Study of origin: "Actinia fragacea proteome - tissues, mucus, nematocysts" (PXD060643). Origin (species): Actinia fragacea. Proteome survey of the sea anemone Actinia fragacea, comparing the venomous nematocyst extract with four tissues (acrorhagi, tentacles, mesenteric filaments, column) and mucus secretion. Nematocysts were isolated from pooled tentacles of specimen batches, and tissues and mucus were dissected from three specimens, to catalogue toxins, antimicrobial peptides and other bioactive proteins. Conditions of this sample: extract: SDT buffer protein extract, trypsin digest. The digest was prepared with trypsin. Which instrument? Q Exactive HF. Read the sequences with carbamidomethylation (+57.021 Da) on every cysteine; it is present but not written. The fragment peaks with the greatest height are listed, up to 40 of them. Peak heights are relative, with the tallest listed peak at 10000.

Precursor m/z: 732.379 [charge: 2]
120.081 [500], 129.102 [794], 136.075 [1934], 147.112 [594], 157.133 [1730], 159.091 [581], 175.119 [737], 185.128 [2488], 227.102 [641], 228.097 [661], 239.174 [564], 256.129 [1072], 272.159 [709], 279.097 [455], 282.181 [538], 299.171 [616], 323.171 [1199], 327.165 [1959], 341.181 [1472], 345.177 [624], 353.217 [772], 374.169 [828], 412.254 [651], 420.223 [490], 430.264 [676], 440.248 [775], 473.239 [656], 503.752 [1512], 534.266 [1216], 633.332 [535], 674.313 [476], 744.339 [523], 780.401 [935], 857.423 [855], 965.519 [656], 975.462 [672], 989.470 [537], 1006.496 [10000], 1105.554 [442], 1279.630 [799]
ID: IASSVPEFVNSWK
Match probability: 99%
Modifications: none
Chemical formula: C68H102N16O20
Calculated monoisotopic mass: 1462.7456 Da
Intensity explained: 67%
Bonds covered: 9 of 12
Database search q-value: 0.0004
Observed mass: 1462.743 Da
Stretches of unproven order: I1-A2, P6-E7, S11-W12
Assigned peaks: y1 +K = 147.112 | y3 +SW = 420.223 | y4 +N = 534.266 | y5 +V = 633.332 | y6 +F = 780.401 | y8 +PE = 1006.496 | y8^2+ = 503.752 | y9 +V = 1105.554 | y11 +SS = 1279.630 | b2 +IA = 185.128 | b3 +S = 272.159 | y1-H2O = 129.102 | y8-NH3 = 989.470 | b4-H2O = 341.181 | b5-H2O = 440.248 | a2 = 157.133 | int(PE) = 227.102 | int(ASSV) = 345.177 | int(PEF) = 374.169 | int(VPEF) = 473.239 | int(PEFVNS) = 674.313 | imm(F) = 120.081 | imm(W) = 159.091